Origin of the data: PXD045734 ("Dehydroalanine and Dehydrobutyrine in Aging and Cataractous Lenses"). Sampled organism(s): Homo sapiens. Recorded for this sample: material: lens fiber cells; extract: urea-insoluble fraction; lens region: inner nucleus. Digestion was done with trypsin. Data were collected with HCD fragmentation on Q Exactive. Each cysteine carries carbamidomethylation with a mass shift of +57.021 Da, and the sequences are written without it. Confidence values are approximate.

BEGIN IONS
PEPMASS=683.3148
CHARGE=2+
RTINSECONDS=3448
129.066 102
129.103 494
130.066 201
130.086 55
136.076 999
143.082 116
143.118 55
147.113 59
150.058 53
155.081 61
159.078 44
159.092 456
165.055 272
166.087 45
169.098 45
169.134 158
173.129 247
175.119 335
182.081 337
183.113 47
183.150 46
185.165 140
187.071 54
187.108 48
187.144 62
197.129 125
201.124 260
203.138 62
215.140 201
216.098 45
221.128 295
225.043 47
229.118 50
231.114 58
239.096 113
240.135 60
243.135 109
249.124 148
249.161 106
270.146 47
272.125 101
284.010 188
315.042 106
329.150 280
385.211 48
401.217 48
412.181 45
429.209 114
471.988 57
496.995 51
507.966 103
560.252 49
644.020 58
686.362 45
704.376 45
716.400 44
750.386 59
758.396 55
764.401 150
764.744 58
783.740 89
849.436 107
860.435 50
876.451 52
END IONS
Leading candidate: AGSNVMQTFTFY, favoured, 80%
Precursor neutral mass: 1364.615 Da
Peak annotations: b2+ at 129.066 | Y immonium at 136.076 | y1+ at 182.081 | b3+ at 216.098 | y2+ at 329.150 | a5+ at 401.217 | b5-NH3+ at 412.181 | b5+ at 429.209 | b6+ at 560.252